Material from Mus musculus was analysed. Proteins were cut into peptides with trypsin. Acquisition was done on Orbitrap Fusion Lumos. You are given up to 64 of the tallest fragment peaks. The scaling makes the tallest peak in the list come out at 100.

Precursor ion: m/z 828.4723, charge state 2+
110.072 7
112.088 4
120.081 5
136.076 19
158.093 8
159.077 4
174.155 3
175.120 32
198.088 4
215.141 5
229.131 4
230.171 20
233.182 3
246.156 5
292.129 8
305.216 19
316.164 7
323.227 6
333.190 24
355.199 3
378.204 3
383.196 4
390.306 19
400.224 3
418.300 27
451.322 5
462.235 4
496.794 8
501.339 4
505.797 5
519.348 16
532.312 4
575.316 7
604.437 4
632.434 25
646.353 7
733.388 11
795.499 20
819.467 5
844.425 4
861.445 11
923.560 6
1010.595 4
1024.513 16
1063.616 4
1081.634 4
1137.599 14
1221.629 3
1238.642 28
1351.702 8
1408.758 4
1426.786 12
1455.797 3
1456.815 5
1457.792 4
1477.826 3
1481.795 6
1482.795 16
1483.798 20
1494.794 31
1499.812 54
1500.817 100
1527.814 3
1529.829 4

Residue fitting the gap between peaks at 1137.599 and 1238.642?
The match is threonine (T): gap 101.043, residue mass 101.048.

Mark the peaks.
175.120 y1, 246.156 y2, 333.190 y3, 462.235 y4, 575.316 y5, 646.353 y6, 733.388 y7, 861.445 y8, 1024.513 y9, 1137.599 y10, 1238.642 y11, 418.300 b1, 519.348 b2, 632.434 b3, 795.499 b4, 923.560 b5, 1010.595 b6, 1081.634 b7, 158.093 y1-NH3, 229.131 y2-NH3, 316.164 y3-NH3, 844.425 y8-NH3, 1221.629 y11-NH3, 501.339 b2-H2O, 1063.616 b7-H2O, 390.306 a1, 604.437 a3, 819.467 precursor-H2O(2+), 159.077 int SA, 215.141 int TL, 292.129 int YQ, 378.204 int TLY, 400.224 int QSAL, 112.088 imm. R-NH3, 136.076 imm. Y, 305.216 tag ion

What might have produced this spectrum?
[TMTpro]-LTLYQSALESAR (high)

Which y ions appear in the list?
y1, y2, y3, y4, y5, y6, y7, y8, y9, y10 and y11.